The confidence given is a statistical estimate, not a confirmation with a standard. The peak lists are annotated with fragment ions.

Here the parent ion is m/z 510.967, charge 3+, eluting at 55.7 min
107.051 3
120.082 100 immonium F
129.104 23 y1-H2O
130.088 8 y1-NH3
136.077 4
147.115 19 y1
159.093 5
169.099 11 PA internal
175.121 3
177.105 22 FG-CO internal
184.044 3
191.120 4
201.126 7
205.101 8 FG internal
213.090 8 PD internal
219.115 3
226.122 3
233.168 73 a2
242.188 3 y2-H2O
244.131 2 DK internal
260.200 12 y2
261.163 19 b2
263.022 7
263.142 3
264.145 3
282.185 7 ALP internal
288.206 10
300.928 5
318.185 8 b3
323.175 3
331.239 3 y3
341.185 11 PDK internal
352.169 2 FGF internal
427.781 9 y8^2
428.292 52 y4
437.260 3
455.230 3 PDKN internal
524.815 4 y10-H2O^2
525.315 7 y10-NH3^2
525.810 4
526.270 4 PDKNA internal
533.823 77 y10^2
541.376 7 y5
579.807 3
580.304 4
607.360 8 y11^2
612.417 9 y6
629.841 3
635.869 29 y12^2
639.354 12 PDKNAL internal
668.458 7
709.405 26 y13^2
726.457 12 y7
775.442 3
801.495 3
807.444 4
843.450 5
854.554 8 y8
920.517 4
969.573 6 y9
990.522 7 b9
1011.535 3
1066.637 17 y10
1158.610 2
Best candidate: LFGFPDKNALPALK
How sure: near certain
Modifications: none; Elemental formula: C74H115N17O18; Bond coverage: 13 of 13

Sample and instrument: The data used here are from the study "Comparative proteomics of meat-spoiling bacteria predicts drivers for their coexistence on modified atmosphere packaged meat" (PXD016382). enzyme=trypsin. Instrument used: Q Exactive HF-X. Fragmentation used: HCD.